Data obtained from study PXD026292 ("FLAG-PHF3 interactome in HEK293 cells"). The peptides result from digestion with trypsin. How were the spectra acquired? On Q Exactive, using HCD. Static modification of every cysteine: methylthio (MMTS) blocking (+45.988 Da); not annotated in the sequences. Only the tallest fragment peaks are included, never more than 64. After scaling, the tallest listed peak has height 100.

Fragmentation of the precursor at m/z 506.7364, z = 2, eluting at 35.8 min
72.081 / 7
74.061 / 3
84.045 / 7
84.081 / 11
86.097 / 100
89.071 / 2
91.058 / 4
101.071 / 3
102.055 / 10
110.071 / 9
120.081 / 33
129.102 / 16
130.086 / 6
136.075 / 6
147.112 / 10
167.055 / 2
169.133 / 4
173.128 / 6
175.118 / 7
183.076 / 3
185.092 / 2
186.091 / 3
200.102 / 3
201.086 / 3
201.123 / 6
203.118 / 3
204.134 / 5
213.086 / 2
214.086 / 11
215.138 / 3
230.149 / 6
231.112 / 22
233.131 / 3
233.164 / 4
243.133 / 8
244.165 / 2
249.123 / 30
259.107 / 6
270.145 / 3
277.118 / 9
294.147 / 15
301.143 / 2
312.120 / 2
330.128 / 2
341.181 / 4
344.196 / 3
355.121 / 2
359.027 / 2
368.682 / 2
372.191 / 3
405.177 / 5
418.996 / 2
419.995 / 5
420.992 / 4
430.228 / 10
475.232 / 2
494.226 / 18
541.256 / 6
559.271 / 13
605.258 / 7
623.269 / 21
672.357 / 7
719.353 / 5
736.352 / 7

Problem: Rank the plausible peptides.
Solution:
- EFIEAEM(+15.99)K, probability 0.99

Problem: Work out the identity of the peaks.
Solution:
mz,ion
84.045,imm. E-H2O
84.081,imm. K-NH3
86.097,imm. L/I
102.055,a1
120.081,imm. F
129.102,y1-H2O
130.086,y1-NH3
147.112,y1
183.076,int EA-H2O
201.086,int EA
215.138,int IE-CO
230.149,y2-CH4SO
243.133,int IE
249.123,a2
259.107,b2-H2O
277.118,b2
294.147,y2
312.120,int EAE-H2O
330.128,int EAE
368.682,y6++
372.191,b3-H2O
405.177,y3-H2O
430.228,y4-CH4SO
494.226,y4
559.271,y5-CH4SO
605.258,y5-H2O
623.269,y5
672.357,y6-CH4SO
736.352,y6

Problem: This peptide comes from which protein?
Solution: NAD(P) transhydrogenase, mitochondrial (NNT, Q13423), residues 295 to 302.

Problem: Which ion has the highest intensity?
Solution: What appears at m/z 86.097 is imm. L/I, namely the immonium ion of leucine or isoleucine.